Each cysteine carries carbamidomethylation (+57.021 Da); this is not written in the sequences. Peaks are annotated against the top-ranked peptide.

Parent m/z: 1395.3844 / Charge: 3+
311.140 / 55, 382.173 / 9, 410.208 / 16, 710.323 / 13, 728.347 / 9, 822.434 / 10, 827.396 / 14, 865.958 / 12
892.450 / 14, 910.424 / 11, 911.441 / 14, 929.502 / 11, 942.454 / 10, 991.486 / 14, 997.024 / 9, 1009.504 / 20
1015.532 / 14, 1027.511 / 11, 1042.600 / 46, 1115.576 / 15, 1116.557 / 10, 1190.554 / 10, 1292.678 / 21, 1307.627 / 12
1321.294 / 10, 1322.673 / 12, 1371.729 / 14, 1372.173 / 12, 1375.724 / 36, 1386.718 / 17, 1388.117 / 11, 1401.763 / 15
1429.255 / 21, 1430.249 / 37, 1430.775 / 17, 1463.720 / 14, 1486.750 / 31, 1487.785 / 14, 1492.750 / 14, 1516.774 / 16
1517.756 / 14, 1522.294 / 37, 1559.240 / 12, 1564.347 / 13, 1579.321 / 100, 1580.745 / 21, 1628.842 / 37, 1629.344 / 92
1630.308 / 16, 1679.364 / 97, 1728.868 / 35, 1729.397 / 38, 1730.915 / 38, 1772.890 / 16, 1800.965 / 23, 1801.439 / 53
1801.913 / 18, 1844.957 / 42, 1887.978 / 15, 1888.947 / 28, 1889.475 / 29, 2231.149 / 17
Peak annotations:
1042.600	y10
1401.763	y13 +MLD
1516.774	y14 +D
1730.915	y16 +TL
865.958	y16++
1015.532	y19++ +EAV
1115.576	y21++ +AE
1292.678	y24++ +QLL
1429.255	y27++ +SSV
1486.750	y28++ +D
1522.294	y29++ +A
1579.321	y30++ +N
1628.842	y31++ +V
1679.364	y32++ +T
1887.978	y37++
311.140	b2 +YF
410.208	b3 +V
827.396	b8
1027.511	b10 +TV
710.323	b7-H2O
910.424	b9-H2O
1009.504	b10-H2O
1629.344	y31++ isotope
Candidates:
1. YFVSSGSVTVNADSSVQLLAEEAVTLDMLDLGAARANLEK | 0.90
PTMs: none | Elemental formula: C181H295N47O64S | Monoisotopic mass: 4183.0995 Da | Mass error: +7.6 ppm | Explained intensity: 51% | Cleavages seen: 15 of 39 | Observed mass: 4183.131 Da

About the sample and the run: The sample originates from Mus musculus. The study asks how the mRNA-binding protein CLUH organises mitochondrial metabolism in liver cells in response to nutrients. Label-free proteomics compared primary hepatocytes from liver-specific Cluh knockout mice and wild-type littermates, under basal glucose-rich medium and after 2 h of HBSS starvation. Digestion enzyme: trypsin. MS instrument: Q Exactive | fragmentation: HCD.